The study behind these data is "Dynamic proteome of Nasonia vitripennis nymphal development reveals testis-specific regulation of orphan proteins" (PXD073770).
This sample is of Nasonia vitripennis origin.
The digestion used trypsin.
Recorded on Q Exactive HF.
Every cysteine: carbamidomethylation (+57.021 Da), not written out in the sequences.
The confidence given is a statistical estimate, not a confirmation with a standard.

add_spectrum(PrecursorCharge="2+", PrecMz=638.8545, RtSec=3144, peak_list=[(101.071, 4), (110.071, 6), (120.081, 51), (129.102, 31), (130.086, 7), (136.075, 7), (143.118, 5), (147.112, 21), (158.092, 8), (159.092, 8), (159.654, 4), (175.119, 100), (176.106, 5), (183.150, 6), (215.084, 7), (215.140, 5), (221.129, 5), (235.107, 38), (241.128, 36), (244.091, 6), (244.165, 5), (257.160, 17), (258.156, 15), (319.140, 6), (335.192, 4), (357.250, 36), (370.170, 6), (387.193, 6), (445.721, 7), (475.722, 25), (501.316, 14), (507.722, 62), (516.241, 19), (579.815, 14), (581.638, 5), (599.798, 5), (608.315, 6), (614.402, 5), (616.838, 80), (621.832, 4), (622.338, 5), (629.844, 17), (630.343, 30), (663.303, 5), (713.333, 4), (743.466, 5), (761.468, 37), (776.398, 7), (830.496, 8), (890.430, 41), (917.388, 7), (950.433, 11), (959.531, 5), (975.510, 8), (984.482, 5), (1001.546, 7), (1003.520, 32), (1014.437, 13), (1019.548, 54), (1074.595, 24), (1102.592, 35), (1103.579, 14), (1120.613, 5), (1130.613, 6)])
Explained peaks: 120.081 = imm F, 158.092 = y(1)-NH3, 175.119 = y(1), 241.128 = b(2)-NH3, 257.160 = y(2)-NH3, 258.156 = b(2), 370.170 = b(3)-NH3, 387.193 = b(3), 445.721 = b(7)++, 501.316 = y(4), 516.241 = b(4), 579.815 = y(9)-NH3++, 614.402 = y(5), 629.844 = prec-H2O++, 630.343 = prec-NH3++, 663.303 = b(5), 761.468 = y(6), 776.398 = b(6), 890.430 = b(7), 1001.546 = y(8)-H2O, 1003.520 = b(8), 1019.548 = y(8), 1074.595 = a(9), 1102.592 = b(9)
What it could be:
1. TREEFLNLVR, 99%
Mods: none; Matched intensity: 54%; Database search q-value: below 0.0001; Species: Nasonia vitripennis; Observed mass: 1275.694 Da; Order not shown by the fragments: T1-R2
Likely co-fragmented peptide: DFPGM[Oxidation]CFASTK (2+), giving 147.112 = y(1), 335.192 = y(3), 713.333 = y(6), 917.388 = y(8), 1014.437 = y(9)